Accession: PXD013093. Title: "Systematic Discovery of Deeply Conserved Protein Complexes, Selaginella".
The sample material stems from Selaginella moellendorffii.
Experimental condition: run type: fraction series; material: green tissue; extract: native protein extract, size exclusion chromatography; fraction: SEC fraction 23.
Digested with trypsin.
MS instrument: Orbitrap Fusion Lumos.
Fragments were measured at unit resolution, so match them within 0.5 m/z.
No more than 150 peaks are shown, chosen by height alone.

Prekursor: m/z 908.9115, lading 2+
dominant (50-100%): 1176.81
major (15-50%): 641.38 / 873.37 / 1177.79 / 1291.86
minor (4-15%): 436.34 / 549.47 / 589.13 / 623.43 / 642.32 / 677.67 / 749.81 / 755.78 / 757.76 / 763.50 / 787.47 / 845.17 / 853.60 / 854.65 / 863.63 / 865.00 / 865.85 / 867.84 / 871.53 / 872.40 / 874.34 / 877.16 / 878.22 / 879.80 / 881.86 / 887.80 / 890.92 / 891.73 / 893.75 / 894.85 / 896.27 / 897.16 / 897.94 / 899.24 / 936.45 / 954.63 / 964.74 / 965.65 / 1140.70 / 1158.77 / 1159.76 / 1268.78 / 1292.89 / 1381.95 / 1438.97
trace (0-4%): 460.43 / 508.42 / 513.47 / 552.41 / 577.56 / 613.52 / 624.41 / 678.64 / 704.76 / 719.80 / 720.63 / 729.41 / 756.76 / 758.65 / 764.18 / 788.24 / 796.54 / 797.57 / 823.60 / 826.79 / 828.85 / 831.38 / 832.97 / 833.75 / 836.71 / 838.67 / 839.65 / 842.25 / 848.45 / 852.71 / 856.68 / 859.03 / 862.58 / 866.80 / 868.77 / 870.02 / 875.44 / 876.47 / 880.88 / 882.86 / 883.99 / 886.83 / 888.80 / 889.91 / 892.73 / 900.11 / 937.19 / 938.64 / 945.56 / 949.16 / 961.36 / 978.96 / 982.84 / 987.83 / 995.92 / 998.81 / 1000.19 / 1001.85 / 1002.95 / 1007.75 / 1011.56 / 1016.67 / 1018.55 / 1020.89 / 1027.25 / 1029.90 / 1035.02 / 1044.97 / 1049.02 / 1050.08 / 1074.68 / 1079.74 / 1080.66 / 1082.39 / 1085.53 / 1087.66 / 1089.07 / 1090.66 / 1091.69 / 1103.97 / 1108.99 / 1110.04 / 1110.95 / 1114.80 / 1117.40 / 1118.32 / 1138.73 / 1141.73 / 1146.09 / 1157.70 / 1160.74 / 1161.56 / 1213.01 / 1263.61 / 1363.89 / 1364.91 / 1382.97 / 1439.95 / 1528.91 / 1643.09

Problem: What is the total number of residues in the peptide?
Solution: 16 residues long.

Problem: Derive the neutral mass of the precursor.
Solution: Using (m/z − 1.00728) × 2, the mass is 1815.808 Da.

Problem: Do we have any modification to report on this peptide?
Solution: None.

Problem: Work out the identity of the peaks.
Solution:
y4 549.47
y5 +Q 677.67
y7 +GE 863.63
y8 +T 964.74
y9 +D 1079.74
y10 +P 1176.81
y11 +D 1291.86
y12 +F 1438.97
y14(2+) +YS 845.17
b6 641.38
b8 +PD 853.60
b9 +T 954.63
b10 +G 1011.56
b11 +E 1140.70
b12 +Q 1268.78
b13 +I 1381.95
b14 +F 1528.91
y10-H2O 1158.77
y10-NH3 1159.76
b5-H2O 508.42
b6-H2O 623.43
b9-H2O 936.45
b13-H2O 1363.89
a6 613.52
b6-H2O M+1 624.41
b6 M+1 642.32
b8 M+1 854.65
y8 M+1 965.65
b11 M+1 1141.73
y10-NH3 M+1 1160.74
y10 M+1 1177.79
y11 M+1 1292.89
b13-H2O M+1 1364.91
b13 M+1 1382.97
y12 M+1 1439.95

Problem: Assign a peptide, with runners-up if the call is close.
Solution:
1. AGYSFDPDTGEQIFNR (99%)

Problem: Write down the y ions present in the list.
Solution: y4, y5, y7, y8, y9, y10, y11, y12 and y14.

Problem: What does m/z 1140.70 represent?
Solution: m/z 1140.70 is labelled b11, which refers to the first 11 residues (AGYSFDPDTGE), charge 1+.

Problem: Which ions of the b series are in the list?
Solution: b6, b8, b9, b10, b11, b12, b13 and b14.

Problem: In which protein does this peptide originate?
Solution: Haloacid dehalogenase-like hydrolase domain-containing protein 3 (SELMODRAFT_269499, D8T0Y5), residues 85 to 100 (not unique: other genes encoding it, 1).